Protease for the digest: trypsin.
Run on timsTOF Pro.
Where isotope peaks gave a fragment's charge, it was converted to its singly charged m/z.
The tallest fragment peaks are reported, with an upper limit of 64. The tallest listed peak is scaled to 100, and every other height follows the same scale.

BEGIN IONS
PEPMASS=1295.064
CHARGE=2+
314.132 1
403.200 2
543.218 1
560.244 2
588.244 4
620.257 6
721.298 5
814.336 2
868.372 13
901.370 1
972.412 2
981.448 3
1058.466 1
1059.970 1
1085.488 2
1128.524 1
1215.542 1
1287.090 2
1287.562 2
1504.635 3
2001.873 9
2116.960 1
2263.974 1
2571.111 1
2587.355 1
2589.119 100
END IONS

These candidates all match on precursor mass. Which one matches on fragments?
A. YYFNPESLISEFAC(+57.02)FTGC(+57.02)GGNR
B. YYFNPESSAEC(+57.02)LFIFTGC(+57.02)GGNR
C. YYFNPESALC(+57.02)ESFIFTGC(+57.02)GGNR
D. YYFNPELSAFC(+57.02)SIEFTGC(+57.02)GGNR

C
Matching b and y ions: 9 for A, 11 for B, 15 for C and 10 for D.

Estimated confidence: almost certain, 99%
Annotation: internal-PES at 314.132 | y4 at 403.200 | b4 at 588.244 | y6 at 620.257 | y7 at 721.298 | b6 at 814.336 | y8 at 868.372 | b7 at 901.370 | b8 at 972.412 | y9 at 981.448 | y19^2 at 1058.466 | b9 at 1085.488 | y10 at 1128.524 | y11 at 1215.542 | y13 at 1504.635 | y18 at 2001.873 | parent at 2589.119